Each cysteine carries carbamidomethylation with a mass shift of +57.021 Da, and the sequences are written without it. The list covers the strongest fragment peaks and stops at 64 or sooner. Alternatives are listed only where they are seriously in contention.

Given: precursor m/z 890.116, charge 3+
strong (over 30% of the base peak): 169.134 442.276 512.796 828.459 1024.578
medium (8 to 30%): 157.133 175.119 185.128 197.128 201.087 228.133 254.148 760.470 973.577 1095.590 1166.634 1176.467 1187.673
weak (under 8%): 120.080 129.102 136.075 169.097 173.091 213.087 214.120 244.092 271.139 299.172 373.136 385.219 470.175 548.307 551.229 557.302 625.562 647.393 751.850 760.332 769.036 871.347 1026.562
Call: AEGDAAGGNQFTGVNLAAPVGTIDPVAR (fairly confident, 90%)
PTMs: none
Formula: C114H182N34O40
Intensity explained: 78%
Cleavages seen: 10 of 27
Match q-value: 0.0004
Neutral mass: 2667.326 Da
Order taken from the database: A1-E2, G3-D4, A5-Q10, F11-L16, P19-V20, G21-I23, P25-A27
Fragment annotation: y1+ 175.119, y4+ 442.276, y5+ 557.302, y8+ 828.459, y10+ 1024.578, y10++ 512.796, y11++ 548.307, y12+ 1166.634, b2+ 201.087, b4+ 373.136, b10+ 871.347, a2+ 173.091, int(LA-CO) 157.133, int(AP) 169.097, int(PV-CO) 169.134, int(LA) 185.128, int(PV) 197.128, int(DP) 213.087, int(VN) 214.120, int(NL) 228.133, int(GDA) 244.092, int(PVG) 254.148, int(GVN) 271.139, int(NLA) 299.172, imm F 120.080

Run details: Sample conditions: organism: Mycobacterium smegmatis; material: cell lysate immunoprecipitate; treatment: anti-FLAG pull-down; time: 12 h growth. Protease used: trypsin. Recorded with HCD fragmentation (instrument: orbitrap).